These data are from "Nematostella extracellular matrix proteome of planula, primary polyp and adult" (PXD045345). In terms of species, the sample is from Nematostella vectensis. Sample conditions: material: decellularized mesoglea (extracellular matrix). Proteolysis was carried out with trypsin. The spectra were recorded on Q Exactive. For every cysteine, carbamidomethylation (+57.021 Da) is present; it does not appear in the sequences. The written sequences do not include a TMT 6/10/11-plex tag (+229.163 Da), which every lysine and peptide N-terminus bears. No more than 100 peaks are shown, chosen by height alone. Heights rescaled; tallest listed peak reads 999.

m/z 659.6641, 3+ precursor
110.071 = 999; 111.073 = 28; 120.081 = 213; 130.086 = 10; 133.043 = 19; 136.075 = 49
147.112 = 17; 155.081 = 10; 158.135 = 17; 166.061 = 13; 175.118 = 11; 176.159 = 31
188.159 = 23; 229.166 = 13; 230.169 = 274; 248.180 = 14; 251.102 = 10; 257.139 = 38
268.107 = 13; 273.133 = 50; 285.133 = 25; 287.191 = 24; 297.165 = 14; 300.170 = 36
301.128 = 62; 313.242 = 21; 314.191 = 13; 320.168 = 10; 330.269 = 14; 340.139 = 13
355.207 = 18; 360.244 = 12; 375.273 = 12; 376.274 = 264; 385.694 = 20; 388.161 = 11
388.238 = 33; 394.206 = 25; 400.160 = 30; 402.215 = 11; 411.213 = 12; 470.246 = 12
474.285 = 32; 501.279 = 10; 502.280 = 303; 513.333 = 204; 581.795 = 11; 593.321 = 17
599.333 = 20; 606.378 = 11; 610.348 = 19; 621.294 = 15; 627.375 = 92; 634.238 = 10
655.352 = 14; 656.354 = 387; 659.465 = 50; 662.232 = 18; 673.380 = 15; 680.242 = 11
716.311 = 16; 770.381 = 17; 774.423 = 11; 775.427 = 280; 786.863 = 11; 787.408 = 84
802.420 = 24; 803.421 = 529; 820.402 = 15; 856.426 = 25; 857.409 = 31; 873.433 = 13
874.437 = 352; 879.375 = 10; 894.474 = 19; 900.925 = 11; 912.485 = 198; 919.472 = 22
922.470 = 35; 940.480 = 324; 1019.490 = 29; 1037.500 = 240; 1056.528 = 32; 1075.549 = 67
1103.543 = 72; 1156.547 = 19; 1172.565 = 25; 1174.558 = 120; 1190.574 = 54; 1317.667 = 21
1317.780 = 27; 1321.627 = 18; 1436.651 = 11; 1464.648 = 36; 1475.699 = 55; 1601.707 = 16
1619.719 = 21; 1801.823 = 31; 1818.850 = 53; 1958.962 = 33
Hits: {"GTNPGFHYSCNHK": "99%"}
Calculated monoisotopic mass: 1975.9729 Da | Precursor mass error: -1.2 ppm | Share of listed intensity explained: 87% | Cleavages seen: 12 of 12 | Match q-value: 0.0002 | Taxon: Nematostella vectensis | Order taken from the database: none
Fragment ions: 110.071 (immonium H); 111.073 (immonium H+i); 120.081 (immonium F); 133.043 (immonium C(cam)); 136.075 (immonium Y); 155.081 (internal PG); 230.169 (intact tag); 251.102 (internal YS); 257.139 (internal FH-CO); 273.133 (internal HY-CO); 285.133 (internal FH); 287.191 (b1); 301.128 (internal HY); 314.191 (y3^2); 360.244 (a2); 376.274 (y1); 385.694 (y4-NH3^2); 388.161 (internal HYS); 388.238 (b2); 394.206 (y4^2); 474.285 (a3); 502.280 (b3); 513.333 (y2); 599.333 (b4); 610.348 (y3-NH3); 627.375 (y3); 656.354 (b5); 770.381 (y4-NH3); 775.427 (a6); 786.863 (y11-NH3^2); 787.408 (y4); 803.421 (b6); 856.426 (y5-H2O); 857.409 (y5-NH3); 874.437 (y5); 912.485 (a7); 922.470 (b7-H2O); 940.480 (b7); 1019.490 (y6-H2O); 1037.500 (y6); 1075.549 (a8); 1103.543 (b8); 1156.547 (y7-H2O); 1172.565 (b9-H2O); 1174.558 (y7); 1190.574 (b9); 1321.627 (y8); 1436.651 (a11); 1464.648 (b11); 1475.699 (y10); 1601.707 (b12)